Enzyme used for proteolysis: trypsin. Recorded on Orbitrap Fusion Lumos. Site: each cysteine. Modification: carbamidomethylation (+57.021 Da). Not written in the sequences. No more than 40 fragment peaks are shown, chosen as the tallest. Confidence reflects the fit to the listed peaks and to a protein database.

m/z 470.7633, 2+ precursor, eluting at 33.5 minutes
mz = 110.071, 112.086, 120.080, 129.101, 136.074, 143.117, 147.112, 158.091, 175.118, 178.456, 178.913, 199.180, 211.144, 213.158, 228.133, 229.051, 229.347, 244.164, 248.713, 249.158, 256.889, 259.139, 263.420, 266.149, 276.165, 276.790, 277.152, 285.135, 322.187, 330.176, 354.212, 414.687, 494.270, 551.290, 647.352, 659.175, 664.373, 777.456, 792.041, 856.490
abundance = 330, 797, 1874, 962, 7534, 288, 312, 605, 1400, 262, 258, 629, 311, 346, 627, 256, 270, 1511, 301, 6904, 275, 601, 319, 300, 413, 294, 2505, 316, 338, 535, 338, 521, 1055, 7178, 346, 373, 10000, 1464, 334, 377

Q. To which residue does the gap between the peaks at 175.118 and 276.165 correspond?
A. The distance between the peaks is 101.047, which fits the residue mass of threonine (T), 101.048.

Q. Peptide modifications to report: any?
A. None.

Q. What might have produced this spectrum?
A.
1. YLIGFATR | 99%

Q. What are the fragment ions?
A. {"112.086": "immonium R-NH3", "120.080": "immonium F", "136.074": "immonium Y", "158.091": "y1-NH3", "175.118": "y1", "249.158": "a2", "259.139": "y2-NH3", "276.165": "y2", "277.152": "b2", "330.176": "y3-NH3", "494.270": "y4", "551.290": "y5", "647.352": "b6-H2O", "664.373": "y6", "777.456": "y7"}

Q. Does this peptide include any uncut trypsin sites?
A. It has none.

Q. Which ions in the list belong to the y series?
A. y1, y2, y4, y5, y6 and y7.